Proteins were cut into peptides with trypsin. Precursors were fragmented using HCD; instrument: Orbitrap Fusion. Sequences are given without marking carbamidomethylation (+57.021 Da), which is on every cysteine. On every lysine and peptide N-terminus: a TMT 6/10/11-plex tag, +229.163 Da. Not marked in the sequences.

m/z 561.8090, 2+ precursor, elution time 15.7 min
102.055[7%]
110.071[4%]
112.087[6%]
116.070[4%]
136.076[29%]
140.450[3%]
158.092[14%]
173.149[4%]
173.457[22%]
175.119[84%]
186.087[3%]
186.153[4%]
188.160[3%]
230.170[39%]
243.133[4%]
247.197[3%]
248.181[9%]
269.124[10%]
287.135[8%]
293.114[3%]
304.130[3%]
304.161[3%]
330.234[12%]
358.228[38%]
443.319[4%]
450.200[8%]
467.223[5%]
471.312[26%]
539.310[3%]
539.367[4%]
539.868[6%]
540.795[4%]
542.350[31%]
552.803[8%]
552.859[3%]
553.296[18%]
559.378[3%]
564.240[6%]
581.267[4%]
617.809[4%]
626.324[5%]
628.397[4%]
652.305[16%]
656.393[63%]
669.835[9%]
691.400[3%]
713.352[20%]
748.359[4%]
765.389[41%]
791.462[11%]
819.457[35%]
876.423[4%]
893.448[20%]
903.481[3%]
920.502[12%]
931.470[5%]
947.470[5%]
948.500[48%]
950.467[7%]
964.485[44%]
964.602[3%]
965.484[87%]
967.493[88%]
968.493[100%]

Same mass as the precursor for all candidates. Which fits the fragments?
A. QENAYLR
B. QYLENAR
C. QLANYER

It's C: QLANYER. How many b and y ions does each candidate match? 4 for A, 4 for B and 12 for C.

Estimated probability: 99%
Labelled peaks: E immonium 102.055, R-NH3 immonium 112.087, Y immonium 136.076, y1-NH3 158.092, y1 175.119, int AN 186.087, tag ion 230.170, y2-NH3 287.135, int YE 293.114, y2 304.161, a1 330.234, b1 358.228, a2 443.319, y3-NH3 450.200, y3 467.223, b2 471.312, b3 542.350, prec-H2O++ 552.803, prec-NH3++ 553.296, y4-NH3 564.240, y4 581.267, a4 628.397, y5 652.305, b4 656.393, y6-NH3 748.359, y6 765.389, a5 791.462, b5 819.457, a6 920.502, b6-NH3 931.470, b6 948.500